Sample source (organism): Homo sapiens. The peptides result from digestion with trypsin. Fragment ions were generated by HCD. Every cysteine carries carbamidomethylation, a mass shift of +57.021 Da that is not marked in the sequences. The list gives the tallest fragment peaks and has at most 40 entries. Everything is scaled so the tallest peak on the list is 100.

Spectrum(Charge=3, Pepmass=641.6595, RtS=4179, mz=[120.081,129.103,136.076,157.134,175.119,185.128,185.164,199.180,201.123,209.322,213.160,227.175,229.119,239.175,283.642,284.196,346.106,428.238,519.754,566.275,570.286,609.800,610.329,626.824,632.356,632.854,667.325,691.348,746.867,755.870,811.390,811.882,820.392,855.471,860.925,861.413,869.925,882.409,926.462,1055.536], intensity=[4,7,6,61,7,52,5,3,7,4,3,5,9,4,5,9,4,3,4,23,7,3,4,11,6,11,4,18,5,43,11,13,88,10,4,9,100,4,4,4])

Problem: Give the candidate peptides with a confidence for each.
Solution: ALVEEEITRNTTPMYR [99%]

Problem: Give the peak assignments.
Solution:
* 136.076 = Y immonium
* 157.134 = a2
* 175.119 = y1
* 185.128 = b2
* 185.164 = LV-CO internal
* 201.123 = VE-CO internal
* 213.160 = LV internal
* 229.119 = VE internal
* 283.642 = y4^2
* 284.196 = b3
* 566.275 = y4
* 570.286 = y9^2
* 626.824 = y10^2
* 667.325 = y5
* 691.348 = y11^2
* 746.867 = y12-H2O^2
* 755.870 = y12^2
* 811.390 = y13-H2O^2
* 811.882 = y13-NH3^2
* 820.392 = y13^2
* 860.925 = y14-H2O^2
* 861.413 = y14-NH3^2
* 869.925 = y14^2
* 882.409 = y7
* 926.462 = y15^2

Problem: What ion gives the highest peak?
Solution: m/z 869.925 is due to y14^2, that is, the last 14 residues (VEEEITRNTTPMYR), charge 2+.